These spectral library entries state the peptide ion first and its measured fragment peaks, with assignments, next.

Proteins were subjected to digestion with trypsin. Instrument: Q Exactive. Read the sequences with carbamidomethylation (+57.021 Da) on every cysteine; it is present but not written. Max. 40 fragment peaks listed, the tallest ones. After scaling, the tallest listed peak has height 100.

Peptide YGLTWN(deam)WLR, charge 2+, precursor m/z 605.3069
119.0491 | 7
120.0810 | 15
129.1025 | 15
130.0658 | 6
130.0866 | 9
136.0758 | 100 [imm(Y)]
147.1129 | 15
148.0759 | 8
159.0916 | 19 [imm(W)]
173.1284 | 7
175.1193 | 29 [y1+]
183.1493 | 6
185.1650 | 17
187.1445 | 6 [int LT-CO]
193.0974 | 17 [a2+]
199.1080 | 21
199.1805 | 34
211.1445 | 11
213.1594 | 8
215.1391 | 11 [int LT]
221.0921 | 46 [b2+]
227.1025 | 56
227.1748 | 9
272.1661 | 5
340.1866 | 14
397.2230 | 15
432.2616 | 8
474.2828 | 36 [y3+]
496.2928 | 8
589.3096 | 19 [y4+]
642.3986 | 36
683.4173 | 6
755.4781 | 9
775.3849 | 35 [y5+]
796.5104 | 8
876.4352 | 46 [y6+]
981.5848 | 7
989.5196 | 10 [y7+]
996.6175 | 12
1046.5406 | 22 [y8+]
Certainty: 99%

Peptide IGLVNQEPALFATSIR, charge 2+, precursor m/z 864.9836
110.0717 | 6
120.0811 | 20 [imm(F)]
129.1023 | 19
130.0865 | 6
136.0759 | 8
147.1127 | 12
171.1128 | 14 [b2+]
175.1192 | 16 [y1+]
185.1648 | 6
187.1442 | 16
201.1226 | 4 [int SI]
214.1183 | 4 [int VN]
215.1392 | 12
226.0824 | 4
227.1027 | 4 [int EP]
233.1646 | 7 [int LF-CO]
239.1760 | 8
243.1090 | 12 [int NQ]
260.1975 | 6
261.1594 | 4 [int LF]
270.1826 | 7 [int GLV]
284.1970 | 36 [b3+]
355.2702 | 10
372.1521 | 7 [int NQE]
375.2367 | 5 [y3+]
452.2865 | 5
476.2844 | 5 [y4+]
480.2825 | 5 [b5-NH3+]
547.3206 | 8 [y5+]
608.3459 | 4 [b6-NH3+]
694.3890 | 10 [y6+]
807.4753 | 5 [y7+]
848.4672 | 7
970.5656 | 6
975.5626 | 100 [y9+]
1104.6044 | 28 [y10+]
1215.6393 | 5 [y11-NH3+]
1232.6664 | 15 [y11+]
1329.6823 | 4 [y12-NH3+]
1346.7098 | 34 [y12+]
Certainty: 99%

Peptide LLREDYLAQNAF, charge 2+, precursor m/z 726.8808
110.0716 | 31
120.0812 | 81 [imm(F)]
129.1025 | 84
130.0863 | 22
136.0758 | 64 [imm(Y)]
141.0657 | 16
147.1128 | 41
158.0927 | 49
159.0917 | 14
166.0869 | 45 [y1+]
175.1189 | 27
185.1651 | 100
186.0878 | 53
199.1796 | 14 [a2+]
200.1032 | 45
201.1237 | 22
213.1592 | 37
225.0984 | 16
226.0823 | 31
226.1179 | 13
234.1454 | 25
237.1229 | 27 [y2+]
243.1080 | 35
297.1202 | 34
314.1459 | 38 [int AQN]
385.1812 | 14 [int AQNA]
399.1663 | 17
627.3450 | 56 [b5+]
790.4080 | 69 [b6+]
875.4999 | 32 [a7+]
903.4939 | 82 [b7+]
946.5370 | 31 [a8+]
947.5280 | 14
974.5348 | 88 [b8+]
1074.5880 | 19 [a9+]
1102.5983 | 37 [b9+]
1103.5828 | 33
1216.6270 | 15 [b10+]
1240.6091 | 24
1241.5886 | 15
Certainty: 99%